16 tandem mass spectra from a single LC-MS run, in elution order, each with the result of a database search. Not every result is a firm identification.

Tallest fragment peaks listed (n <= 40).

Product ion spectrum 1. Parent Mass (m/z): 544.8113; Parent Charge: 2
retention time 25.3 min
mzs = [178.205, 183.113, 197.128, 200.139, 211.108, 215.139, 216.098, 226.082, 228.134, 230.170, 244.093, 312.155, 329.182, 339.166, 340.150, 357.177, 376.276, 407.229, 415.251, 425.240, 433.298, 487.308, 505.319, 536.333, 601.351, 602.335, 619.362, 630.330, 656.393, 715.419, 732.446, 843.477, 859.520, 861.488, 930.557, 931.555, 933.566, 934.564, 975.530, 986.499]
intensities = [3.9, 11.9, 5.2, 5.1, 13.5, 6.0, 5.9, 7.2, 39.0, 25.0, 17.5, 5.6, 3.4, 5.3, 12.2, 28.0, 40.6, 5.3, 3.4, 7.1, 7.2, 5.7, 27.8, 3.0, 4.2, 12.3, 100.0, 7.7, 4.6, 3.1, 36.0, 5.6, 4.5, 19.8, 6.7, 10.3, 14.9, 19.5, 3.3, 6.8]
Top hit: LNEINEK(+229.16)
Probability correct: 99%
PTMs: a TMT 6/10/11-plex tag on K7
Explained intensity: 76%
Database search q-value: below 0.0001
Annotation:
200.139 → a2
211.108 → b2-NH3
216.098 → NE-CO internal
226.082 → NE-H2O internal
228.134 → b2
230.170 → whole tag
244.093 → NE internal
329.182 → a3
339.166 → b3-H2O
340.150 → b3-NH3
357.177 → b3
376.276 → y1
487.308 → y2-H2O
505.319 → y2
601.351 → y3-H2O
602.335 → y3-NH3
619.362 → y3
715.419 → y4-NH3
732.446 → y4
843.477 → y5-H2O
861.488 → y5
975.530 → y6

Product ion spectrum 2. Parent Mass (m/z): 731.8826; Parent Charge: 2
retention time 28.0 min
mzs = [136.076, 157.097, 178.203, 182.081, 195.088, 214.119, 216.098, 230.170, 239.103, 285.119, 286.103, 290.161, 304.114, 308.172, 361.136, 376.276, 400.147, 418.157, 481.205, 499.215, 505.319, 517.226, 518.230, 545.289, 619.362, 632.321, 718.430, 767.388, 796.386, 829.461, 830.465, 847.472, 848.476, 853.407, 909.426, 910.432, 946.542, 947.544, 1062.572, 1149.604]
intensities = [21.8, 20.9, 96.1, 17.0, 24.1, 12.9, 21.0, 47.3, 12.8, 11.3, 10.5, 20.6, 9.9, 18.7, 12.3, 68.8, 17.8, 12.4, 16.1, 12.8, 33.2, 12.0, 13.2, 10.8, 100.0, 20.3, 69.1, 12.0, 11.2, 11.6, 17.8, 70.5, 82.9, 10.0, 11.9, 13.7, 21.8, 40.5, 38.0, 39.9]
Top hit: VGGTSDVEVNEK(+229.16)
Probability correct: 99%
PTMs: a TMT 6/10/11-plex tag on K12
Explained intensity: 48%
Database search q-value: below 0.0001
Annotation:
157.097 → b2
214.119 → b3
216.098 → GGT internal
230.170 → whole tag
286.103 → TSD-H2O internal
304.114 → TSD internal
361.136 → GTSD internal
376.276 → y1
499.215 → b6-H2O
505.319 → y2
517.226 → b6
619.362 → y3
718.430 → y4
829.461 → y5-H2O
847.472 → y5
946.542 → y6

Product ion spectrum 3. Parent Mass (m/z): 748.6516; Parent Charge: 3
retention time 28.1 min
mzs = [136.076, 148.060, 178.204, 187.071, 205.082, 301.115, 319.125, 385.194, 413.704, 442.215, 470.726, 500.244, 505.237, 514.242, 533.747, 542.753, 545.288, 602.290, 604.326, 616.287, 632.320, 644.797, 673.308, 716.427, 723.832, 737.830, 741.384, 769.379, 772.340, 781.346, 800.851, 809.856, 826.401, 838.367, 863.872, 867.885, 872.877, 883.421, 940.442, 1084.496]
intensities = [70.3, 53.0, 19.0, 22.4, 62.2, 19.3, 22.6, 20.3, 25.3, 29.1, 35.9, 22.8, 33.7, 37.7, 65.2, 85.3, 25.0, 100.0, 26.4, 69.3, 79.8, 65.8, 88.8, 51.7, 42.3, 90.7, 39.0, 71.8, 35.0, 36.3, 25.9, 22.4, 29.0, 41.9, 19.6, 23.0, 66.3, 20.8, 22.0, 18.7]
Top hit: (+229.16)-GGSGGSHGGGSGFGGESGGSYGGGE
Probability correct: 99%
PTMs: a TMT 6/10/11-plex tag on the N-terminus
Explained intensity: 84%
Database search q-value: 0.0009
Cleavage: one end was not made by the enzyme
Annotation:
136.076 → Y immonium
148.060 → y1
187.071 → y2-H2O
205.082 → y2
301.115 → y4-H2O
319.125 → y4
385.194 → b7(2+)
413.704 → b8(2+)
442.215 → b9(2+)
470.726 → b10(2+)
505.237 → b11-H2O(2+)
514.242 → b11(2+)
533.747 → b12-H2O(2+)
542.753 → b12(2+)
545.288 → b5
604.326 → a6
616.287 → b13(2+)
632.320 → b6
644.797 → b14(2+)
673.308 → b15(2+)
737.830 → b16(2+)
741.384 → a7
769.379 → b7
772.340 → b17-H2O(2+)
781.346 → b17(2+)
800.851 → b18-H2O(2+)
809.856 → b18(2+)
826.401 → b8
838.367 → b19(2+)
872.877 → b20-H2O(2+)
883.421 → b9
940.442 → b10
1084.496 → b12

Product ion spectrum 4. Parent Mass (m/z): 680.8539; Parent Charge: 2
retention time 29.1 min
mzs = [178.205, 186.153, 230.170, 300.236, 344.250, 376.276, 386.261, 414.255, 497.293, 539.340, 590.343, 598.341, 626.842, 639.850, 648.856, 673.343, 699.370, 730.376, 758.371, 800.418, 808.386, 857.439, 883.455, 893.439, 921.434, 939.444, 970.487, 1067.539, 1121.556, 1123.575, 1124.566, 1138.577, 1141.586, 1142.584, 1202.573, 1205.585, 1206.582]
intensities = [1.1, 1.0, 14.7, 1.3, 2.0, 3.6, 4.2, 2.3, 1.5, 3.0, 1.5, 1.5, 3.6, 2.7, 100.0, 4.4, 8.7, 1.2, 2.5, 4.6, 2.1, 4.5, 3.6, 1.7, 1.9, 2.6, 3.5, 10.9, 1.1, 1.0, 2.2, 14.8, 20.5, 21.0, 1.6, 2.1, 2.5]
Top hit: (+229.16)-PSM(+15.99)TC(+57.02)YK(+229.16)
Probability correct: 90%
PTMs: a TMT 6/10/11-plex tag on the N-terminus, oxidation on M3, carbamidomethylation on C5 and a TMT 6/10/11-plex tag on K7
Explained intensity: 59%
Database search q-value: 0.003
Annotation:
230.170 → whole tag
376.276 → y1
386.261 → a2
414.255 → b2
497.293 → b3-CH4SO
539.340 → y2
598.341 → b4-CH4SO
648.856 → precursor-CH4SO(2+)
699.370 → y3
758.371 → b5-CH4SO
800.418 → y4
883.455 → y5-CH4SO
921.434 → b6-CH4SO
970.487 → y6-CH4SO

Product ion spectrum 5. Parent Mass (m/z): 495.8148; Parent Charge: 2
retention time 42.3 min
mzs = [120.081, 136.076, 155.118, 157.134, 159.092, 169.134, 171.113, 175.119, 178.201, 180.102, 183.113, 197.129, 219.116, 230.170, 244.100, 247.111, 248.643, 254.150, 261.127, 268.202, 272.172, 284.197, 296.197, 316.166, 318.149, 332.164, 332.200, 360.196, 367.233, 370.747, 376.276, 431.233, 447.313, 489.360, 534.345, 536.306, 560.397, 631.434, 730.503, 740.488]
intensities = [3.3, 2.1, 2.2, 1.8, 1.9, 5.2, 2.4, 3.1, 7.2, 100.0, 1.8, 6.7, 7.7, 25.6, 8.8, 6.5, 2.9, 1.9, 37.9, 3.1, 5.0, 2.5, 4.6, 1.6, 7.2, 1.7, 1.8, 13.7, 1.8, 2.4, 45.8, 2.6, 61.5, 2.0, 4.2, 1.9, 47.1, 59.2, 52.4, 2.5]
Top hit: LM(+15.99)VALAK(+229.16)
Probability correct: 99%
PTMs: oxidation on M2 and a TMT 6/10/11-plex tag on K7
Explained intensity: 70%
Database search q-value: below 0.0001
Annotation:
171.113 → VA internal
197.129 → b2-CH4SO
219.116 → M(+15.99)V-CO internal
230.170 → whole tag
247.111 → M(+15.99)V internal
261.127 → b2
284.197 → VAL internal
296.197 → b3-CH4SO
318.149 → M(+15.99)VA internal
332.200 → a3
360.196 → b3
367.233 → b4-CH4SO
376.276 → y1
431.233 → b4
447.313 → y2
560.397 → y3
631.434 → y4
730.503 → y5

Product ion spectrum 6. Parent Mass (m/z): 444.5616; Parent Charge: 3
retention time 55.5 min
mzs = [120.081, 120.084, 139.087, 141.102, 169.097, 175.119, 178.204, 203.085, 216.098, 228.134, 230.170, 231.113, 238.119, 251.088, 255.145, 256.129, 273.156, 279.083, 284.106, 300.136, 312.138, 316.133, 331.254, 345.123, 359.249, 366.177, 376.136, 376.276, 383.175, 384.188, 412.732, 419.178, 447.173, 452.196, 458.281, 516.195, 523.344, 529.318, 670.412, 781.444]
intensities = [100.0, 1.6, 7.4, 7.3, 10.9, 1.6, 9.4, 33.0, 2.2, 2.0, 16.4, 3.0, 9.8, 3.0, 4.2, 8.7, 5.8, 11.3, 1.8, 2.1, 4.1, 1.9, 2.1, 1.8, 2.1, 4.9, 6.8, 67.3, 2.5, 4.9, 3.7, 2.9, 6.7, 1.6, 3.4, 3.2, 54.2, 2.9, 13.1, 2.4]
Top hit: M(+15.99)MPASQFFK(+229.16)
Probability correct: 60%
Alternative assignments: MM(+15.99)PASQFFK(+229.16) (confidence 40%)
Annotation, assuming the first:
120.081 → F immonium
141.102 → PA-CO internal
169.097 → PA internal
216.098 → SQ internal
230.170 → whole tag
238.119 → PAS-H2O internal
251.088 → a2
256.129 → PAS internal
279.083 → b2
300.136 → MPA internal
312.138 → b3-CH4SO
359.249 → y1-NH3
376.136 → b3
376.276 → y1
383.175 → b4-CH4SO
384.188 → PASQ internal
419.178 → a4
447.173 → b4
516.195 → b5-H2O
523.344 → y2
670.412 → y3
781.444 → y4-NH3

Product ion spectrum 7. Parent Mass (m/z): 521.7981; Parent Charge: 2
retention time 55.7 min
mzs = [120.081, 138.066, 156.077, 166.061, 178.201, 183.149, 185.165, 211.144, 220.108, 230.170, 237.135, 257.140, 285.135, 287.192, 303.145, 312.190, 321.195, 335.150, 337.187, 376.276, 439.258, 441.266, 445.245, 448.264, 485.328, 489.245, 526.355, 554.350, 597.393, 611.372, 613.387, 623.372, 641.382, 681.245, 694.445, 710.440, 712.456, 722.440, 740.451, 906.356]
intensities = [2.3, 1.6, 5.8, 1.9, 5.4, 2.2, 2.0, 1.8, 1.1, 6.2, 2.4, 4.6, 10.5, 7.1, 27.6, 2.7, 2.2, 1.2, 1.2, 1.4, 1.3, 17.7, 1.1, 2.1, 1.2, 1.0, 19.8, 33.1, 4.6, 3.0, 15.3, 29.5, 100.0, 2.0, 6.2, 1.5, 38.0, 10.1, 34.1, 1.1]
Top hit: (+229.16)-GPGISVHF
Probability correct: 99%
PTMs: a TMT 6/10/11-plex tag on the N-terminus
Explained intensity: 86%
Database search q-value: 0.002
Cleavage: one end was not made by the enzyme
Annotation:
120.081 → F immonium
230.170 → whole tag
237.135 → VH internal
285.135 → y2-H2O
287.192 → b1
303.145 → y2
439.258 → b7(2+)
441.266 → b3
489.245 → y4
526.355 → a4
554.350 → b4
613.387 → a5
623.372 → b5-H2O
641.382 → b5
712.456 → a6
722.440 → b6-H2O
740.451 → b6

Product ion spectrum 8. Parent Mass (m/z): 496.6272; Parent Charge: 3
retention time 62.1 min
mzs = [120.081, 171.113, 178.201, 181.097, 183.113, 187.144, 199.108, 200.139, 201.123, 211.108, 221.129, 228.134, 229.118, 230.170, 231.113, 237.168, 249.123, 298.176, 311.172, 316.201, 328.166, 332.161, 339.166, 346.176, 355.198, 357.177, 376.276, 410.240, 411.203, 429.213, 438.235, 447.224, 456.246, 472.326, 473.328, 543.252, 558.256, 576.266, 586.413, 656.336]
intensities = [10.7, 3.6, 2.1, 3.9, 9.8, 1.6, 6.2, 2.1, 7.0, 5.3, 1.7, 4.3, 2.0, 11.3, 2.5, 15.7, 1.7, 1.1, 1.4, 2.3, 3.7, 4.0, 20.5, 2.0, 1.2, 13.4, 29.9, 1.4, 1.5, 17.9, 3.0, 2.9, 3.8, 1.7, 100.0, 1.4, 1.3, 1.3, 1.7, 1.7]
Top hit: EVQVPTFTIPK(+229.16)
Probability correct: 99%
PTMs: a TMT 6/10/11-plex tag on K11
Explained intensity: 84%
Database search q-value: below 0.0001
Annotation:
120.081 → F immonium
171.113 → PT-CO internal
181.097 → PT-H2O internal
199.108 → PT internal
200.139 → VQ-CO internal
201.123 → a2
211.108 → b2-H2O
221.129 → TF-CO internal
228.134 → VQ internal
229.118 → b2
230.170 → whole tag
231.113 → TF-H2O internal
237.168 → y2(2+)
249.123 → TF internal
298.176 → VPT internal
328.166 → PTF-H2O internal
339.166 → b3-H2O
346.176 → PTF internal
357.177 → b3
376.276 → y1
438.235 → b4-H2O
447.224 → PTFT internal
456.246 → b4
473.328 → y2
586.413 → y3

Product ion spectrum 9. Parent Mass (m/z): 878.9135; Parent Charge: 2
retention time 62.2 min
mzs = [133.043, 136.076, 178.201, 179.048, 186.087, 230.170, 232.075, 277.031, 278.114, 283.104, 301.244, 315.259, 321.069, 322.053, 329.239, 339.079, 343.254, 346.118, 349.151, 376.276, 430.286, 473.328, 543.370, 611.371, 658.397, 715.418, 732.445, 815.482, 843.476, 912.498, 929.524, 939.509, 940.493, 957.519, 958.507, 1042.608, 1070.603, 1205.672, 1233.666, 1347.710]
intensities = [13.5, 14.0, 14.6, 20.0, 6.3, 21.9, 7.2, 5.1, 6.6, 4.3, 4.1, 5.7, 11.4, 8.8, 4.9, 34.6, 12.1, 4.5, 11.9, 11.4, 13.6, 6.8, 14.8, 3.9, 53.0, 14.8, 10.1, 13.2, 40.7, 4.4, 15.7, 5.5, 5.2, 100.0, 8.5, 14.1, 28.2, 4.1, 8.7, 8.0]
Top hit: (+229.16)-LSLDGQNIYNAC(+57.02)C(+57.02)
Probability correct: 99%
PTMs: a TMT 6/10/11-plex tag on the N-terminus, carbamidomethylation on C12 and carbamidomethylation on C13
Explained intensity: 85%
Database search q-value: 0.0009
Cleavage: one end was not made by the enzyme
Annotation:
133.043 → C(cam) immonium
136.076 → Y immonium
179.048 → y1
186.087 → GQ internal
230.170 → whole tag
232.075 → AC(+57.02) internal
278.114 → YN internal
315.259 → a1
321.069 → y2-H2O
339.079 → y2
343.254 → b1
346.118 → NAC(+57.02) internal
349.151 → YNA internal
430.286 → b2
543.370 → b3
658.397 → b4
715.418 → b5
815.482 → a6
843.476 → b6
929.524 → a7
939.509 → b7-H2O
940.493 → b7-NH3
957.519 → b7
1042.608 → a8
1070.603 → b8
1205.672 → a9
1233.666 → b9
1347.710 → b10

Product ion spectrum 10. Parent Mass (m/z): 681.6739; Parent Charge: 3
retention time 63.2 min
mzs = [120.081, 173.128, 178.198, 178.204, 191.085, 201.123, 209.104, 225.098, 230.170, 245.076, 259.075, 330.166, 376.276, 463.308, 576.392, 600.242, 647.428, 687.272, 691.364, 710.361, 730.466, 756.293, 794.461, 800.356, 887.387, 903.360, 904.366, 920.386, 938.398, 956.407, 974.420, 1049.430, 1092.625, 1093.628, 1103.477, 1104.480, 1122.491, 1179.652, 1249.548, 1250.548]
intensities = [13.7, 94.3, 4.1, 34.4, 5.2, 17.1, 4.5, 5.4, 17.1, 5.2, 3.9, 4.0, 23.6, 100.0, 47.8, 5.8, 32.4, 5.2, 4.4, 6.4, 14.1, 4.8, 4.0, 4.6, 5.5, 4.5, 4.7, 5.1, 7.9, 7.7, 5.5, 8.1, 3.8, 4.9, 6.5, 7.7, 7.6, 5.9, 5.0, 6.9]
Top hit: SIEDFAHSSFQM(+15.99)ALSK(+229.16)
Probability correct: 99%
PTMs: oxidation on M12 and a TMT 6/10/11-plex tag on K16
Explained intensity: 80%
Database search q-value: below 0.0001
Annotation:
120.081 → F immonium
173.128 → a2
201.123 → b2
209.104 → AH internal
225.098 → HS internal
230.170 → whole tag
245.076 → ED internal
330.166 → b3
376.276 → y1
463.308 → y2
576.392 → y3
647.428 → y4
730.466 → y5-CH4SO
794.461 → y5
800.356 → b7
887.387 → b8
956.407 → b9-H2O
974.420 → b9
1092.625 → y8-CH4SO
1093.628 → y8-CH4SO iso1
1103.477 → b10-H2O
1104.480 → b10-H2O iso1
1179.652 → y9-CH4SO
1249.548 → b11
1250.548 → b11 iso1

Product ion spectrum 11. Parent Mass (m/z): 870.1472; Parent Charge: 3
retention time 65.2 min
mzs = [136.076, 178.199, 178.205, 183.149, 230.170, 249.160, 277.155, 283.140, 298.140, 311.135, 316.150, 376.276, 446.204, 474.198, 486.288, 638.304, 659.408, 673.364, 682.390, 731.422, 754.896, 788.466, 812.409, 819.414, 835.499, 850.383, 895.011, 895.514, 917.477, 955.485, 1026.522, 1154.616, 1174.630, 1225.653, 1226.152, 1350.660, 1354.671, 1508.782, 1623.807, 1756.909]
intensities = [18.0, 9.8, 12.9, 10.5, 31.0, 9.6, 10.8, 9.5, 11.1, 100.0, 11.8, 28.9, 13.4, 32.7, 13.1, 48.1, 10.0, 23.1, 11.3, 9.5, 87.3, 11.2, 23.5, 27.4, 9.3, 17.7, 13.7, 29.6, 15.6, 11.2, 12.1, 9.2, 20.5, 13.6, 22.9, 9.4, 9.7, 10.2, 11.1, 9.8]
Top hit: (+229.16)-AGQPIRPGVGAEVLVDVGQC(+57.02)LSR as its M+1 isotope
Probability correct: 60%
Alternative assignments: another sequence or form (confidence 40%)
Annotation:
230.170 → whole tag
486.288 → b3
673.364 → b12-NH3(2+)
731.422 → b13(2+)
819.414 → y7
835.499 → b6-NH3
895.011 → b16(2+)
895.514 → b16(2+) iso1

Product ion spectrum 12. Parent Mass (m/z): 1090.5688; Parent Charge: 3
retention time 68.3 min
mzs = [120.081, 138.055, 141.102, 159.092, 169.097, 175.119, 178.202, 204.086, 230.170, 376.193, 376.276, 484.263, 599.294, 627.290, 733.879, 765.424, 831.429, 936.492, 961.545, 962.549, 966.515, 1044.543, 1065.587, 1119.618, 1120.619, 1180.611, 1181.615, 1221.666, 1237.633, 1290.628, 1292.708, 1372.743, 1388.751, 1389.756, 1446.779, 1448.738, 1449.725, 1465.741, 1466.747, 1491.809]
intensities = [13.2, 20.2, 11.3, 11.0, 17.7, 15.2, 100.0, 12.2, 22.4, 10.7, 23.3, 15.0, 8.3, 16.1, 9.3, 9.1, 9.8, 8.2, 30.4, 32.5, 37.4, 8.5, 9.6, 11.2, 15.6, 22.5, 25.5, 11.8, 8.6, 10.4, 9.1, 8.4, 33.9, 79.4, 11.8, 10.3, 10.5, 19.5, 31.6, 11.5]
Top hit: RPIHLSFDVDGLDPAFTPATGTPVLGGLSYR
Probability correct: 90%
PTMs: none
Explained intensity: 40%
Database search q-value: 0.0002
Annotation:
120.081 → F immonium
175.119 → y1
765.424 → y7
961.545 → y9
962.549 → y9 iso1
966.515 → b8
1065.587 → b9
1119.618 → y11
1120.619 → y11 iso1
1180.611 → b10
1181.615 → b10 iso1
1237.633 → b11
1388.751 → y14
1465.741 → b13
1466.747 → b13 iso1

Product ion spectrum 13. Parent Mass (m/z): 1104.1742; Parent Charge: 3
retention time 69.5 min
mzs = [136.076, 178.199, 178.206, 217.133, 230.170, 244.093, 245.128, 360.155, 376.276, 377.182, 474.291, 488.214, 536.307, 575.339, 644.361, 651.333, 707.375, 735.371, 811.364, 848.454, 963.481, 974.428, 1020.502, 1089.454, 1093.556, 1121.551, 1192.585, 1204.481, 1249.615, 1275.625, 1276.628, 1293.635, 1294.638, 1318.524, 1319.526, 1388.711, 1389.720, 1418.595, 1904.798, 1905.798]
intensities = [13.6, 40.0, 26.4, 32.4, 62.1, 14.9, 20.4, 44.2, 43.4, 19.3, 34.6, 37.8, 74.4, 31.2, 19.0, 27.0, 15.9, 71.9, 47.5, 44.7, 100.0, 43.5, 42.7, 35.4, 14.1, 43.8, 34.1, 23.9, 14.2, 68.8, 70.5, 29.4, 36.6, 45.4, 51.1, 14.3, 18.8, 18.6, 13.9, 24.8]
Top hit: (+229.16)-PFTC(+57.02)LDGTATIPFDQVNDDYC(+57.02)DC(+57.02)K(+229.16)
Probability correct: 99%
PTMs: a TMT 6/10/11-plex tag on the N-terminus, carbamidomethylation on C4, carbamidomethylation on C21, carbamidomethylation on C23 and a TMT 6/10/11-plex tag on K24
Explained intensity: 91%
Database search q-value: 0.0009
Annotation:
136.076 → Y immonium
217.133 → PF-CO internal
230.170 → whole tag
244.093 → DQ internal
245.128 → PF internal
360.155 → PFD internal
376.276 → y1
474.291 → b2
488.214 → PFDQ internal
536.307 → y2
575.339 → b3
651.333 → y3
707.375 → a4
735.371 → b4
811.364 → y4
848.454 → b5
963.481 → b6
974.428 → y5
1020.502 → b7
1089.454 → y6
1093.556 → a8
1121.551 → b8
1192.585 → b9
1204.481 → y7
1275.625 → b10-H2O
1276.628 → b10-H2O iso1
1293.635 → b10
1294.638 → b10 iso1
1318.524 → y8
1319.526 → y8 iso1
1388.711 → b11-H2O
1389.720 → b11-H2O iso1
1904.798 → y13
1905.798 → y13 iso1

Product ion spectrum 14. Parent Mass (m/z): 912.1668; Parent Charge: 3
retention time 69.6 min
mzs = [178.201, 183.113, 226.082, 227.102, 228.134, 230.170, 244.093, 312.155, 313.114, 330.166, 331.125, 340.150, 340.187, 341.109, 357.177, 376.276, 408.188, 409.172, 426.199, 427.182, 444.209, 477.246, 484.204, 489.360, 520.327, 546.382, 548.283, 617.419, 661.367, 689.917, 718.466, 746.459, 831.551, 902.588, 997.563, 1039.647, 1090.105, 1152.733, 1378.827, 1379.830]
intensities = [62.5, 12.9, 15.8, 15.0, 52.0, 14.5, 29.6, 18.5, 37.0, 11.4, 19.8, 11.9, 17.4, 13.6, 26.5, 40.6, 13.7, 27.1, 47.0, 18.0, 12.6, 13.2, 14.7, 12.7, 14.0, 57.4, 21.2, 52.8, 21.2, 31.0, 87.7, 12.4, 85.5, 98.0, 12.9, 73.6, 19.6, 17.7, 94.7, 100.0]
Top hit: INESIGQGDLSELPELHALTAGLK(+229.16)
Probability correct: 99%
PTMs: a TMT 6/10/11-plex tag on K24
Explained intensity: 87%
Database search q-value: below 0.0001
Annotation:
226.082 → NE-H2O internal
227.102 → PE internal
228.134 → b2
230.170 → whole tag
244.093 → NE internal
312.155 → ESI-H2O internal
313.114 → NES-H2O internal
330.166 → ESI internal
331.125 → NES internal
340.150 → b3-NH3
340.187 → ELP internal
357.177 → b3
376.276 → y1
426.199 → b4-H2O
427.182 → b4-NH3
444.209 → b4
477.246 → PELH internal
489.360 → y2
520.327 → y8(2+)
546.382 → y3
548.283 → PELHA internal
617.419 → y4
661.367 → PELHAL internal
689.917 → y11(2+)
718.466 → y5
746.459 → y12(2+)
831.551 → y6
902.588 → y7
1039.647 → y8
1152.733 → y9
1378.827 → y11
1379.830 → y11 iso1

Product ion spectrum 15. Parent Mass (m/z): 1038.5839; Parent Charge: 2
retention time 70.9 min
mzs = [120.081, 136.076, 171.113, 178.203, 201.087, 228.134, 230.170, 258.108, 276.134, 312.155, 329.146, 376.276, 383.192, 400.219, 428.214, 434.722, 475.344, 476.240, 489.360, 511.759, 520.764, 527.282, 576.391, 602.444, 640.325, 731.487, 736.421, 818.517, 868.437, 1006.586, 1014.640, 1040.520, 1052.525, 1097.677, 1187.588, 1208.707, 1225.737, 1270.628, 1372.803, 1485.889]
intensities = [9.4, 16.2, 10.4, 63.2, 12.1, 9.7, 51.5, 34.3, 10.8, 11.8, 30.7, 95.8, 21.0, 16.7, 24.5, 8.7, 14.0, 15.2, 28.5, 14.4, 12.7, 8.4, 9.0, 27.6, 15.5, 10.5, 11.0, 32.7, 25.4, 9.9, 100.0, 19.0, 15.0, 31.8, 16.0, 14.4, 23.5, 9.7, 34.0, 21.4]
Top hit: AGEAVVLFQM(+15.99)PVSELLK(+229.16)
Probability correct: 99%
PTMs: oxidation on M10 and a TMT 6/10/11-plex tag on K17
Explained intensity: 66%
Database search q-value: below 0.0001
Annotation:
120.081 → F immonium
171.113 → AV internal
201.087 → EA internal
230.170 → whole tag
258.108 → b3
276.134 → FQ internal
329.146 → b4
376.276 → y1
400.219 → a5
428.214 → b5
489.360 → y2
527.282 → b6
602.444 → y3
731.487 → y4
818.517 → y5
1006.586 → precursor-CH4SO(2+)
1014.640 → y7
1097.677 → y8-CH4SO
1225.737 → y9-CH4SO
1372.803 → y10-CH4SO
1485.889 → y11-CH4SO

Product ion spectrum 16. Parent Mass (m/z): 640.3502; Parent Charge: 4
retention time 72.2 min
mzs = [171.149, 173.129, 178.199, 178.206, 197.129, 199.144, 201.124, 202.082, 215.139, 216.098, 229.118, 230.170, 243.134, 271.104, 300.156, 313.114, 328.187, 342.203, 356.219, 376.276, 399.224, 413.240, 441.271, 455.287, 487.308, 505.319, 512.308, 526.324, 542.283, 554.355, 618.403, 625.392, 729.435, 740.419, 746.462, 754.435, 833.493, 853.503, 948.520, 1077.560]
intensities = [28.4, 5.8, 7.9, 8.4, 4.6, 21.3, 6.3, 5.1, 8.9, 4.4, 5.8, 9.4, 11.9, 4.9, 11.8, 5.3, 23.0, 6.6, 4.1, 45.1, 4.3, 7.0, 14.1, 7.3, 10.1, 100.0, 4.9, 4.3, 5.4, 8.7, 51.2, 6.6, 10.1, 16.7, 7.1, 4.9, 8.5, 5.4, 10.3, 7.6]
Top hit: VVELLADIVQNSSLEDSQIEK(+229.16)
Probability correct: 99%
PTMs: a TMT 6/10/11-plex tag on K21
Explained intensity: 90%
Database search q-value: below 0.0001
Annotation:
171.149 → a2
173.129 → SL-CO internal
199.144 → b2
201.124 → SL internal
202.082 → NS internal
215.139 → EL-CO internal
216.098 → SQ internal
229.118 → VE internal
230.170 → whole tag
243.134 → EL internal
300.156 → LAD internal
328.187 → b3
342.203 → VEL internal
356.219 → ELL internal
376.276 → y1
399.224 → ADIV internal
413.240 → LLAD internal
441.271 → b4
455.287 → VELL internal
487.308 → y2-H2O
505.319 → y2
554.355 → b5
618.403 → y3
625.392 → b6
729.435 → y4-NH3
740.419 → b7
746.462 → y4
833.493 → y5
853.503 → b8
948.520 → y6
1077.560 → y7

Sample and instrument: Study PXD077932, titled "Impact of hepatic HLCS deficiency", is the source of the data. Species sampled: Mus musculus. Recorded for this sample: run type: fraction series; material: liver; genotype: Hlcs floxed; time: 24 h fasted; tmt mix: eGFP-injected control and iCre-injected Hlcs liver knockout; fraction: 3. Protease used: trypsin. These are HCD spectra acquired on Orbitrap Fusion Lumos.